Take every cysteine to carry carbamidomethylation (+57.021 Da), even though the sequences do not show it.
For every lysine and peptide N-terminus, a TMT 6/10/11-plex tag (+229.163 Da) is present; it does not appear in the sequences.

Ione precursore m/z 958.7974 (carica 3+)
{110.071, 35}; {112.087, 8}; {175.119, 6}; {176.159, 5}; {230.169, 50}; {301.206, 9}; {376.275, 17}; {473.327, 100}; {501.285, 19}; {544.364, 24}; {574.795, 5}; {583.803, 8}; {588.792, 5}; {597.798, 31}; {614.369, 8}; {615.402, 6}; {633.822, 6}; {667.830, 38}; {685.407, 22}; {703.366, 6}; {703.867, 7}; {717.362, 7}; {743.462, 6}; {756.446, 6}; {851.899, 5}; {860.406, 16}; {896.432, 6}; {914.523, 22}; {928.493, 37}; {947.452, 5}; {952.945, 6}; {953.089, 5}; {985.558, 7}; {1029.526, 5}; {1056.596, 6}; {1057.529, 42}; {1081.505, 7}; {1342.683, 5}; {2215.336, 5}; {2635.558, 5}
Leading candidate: AAELAAGDEHAS[Phospho]VDGDAAGGGGAAAPK
ID confidence: 99%
Next best: none
PTMs: phosphorylation on S12
Monoisotopic mass: 2873.3598 Da
Precursor error: +3.7 ppm
Intensity explained: 82%
Cleavages seen: 16 of 26
Residues the ladder does not order: A2-E3, G7-D8, A11-D16, G22-A23
Annotated peaks: 110.071 [imm(H)], 230.169 [intact tag], 301.206 [b1+], 376.275 [y1+], 473.327 [y2+], 501.285 [b3+], 544.364 [y3+], 588.792 [b10-H2O++], 597.798 [b10++], 614.369 [b4+], 615.402 [y4+], 667.830 [b12-H3PO4++], 685.407 [b5+], 717.362 [b13-H3PO4++], 743.462 [y6+], 756.446 [b6+], 914.523 [y9+], 928.493 [b8+], 985.558 [y10+], 1056.596 [y11+], 1057.529 [b9+], 1081.505 [b23-H3PO4++]

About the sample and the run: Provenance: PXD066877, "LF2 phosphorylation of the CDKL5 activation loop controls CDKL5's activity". organism=Chlamydomonas reinhardtii. Recorded for this sample: method: TMT 6-plex, Q Exactive Plus. The digestion used trypsin. Fragmentation | HCD.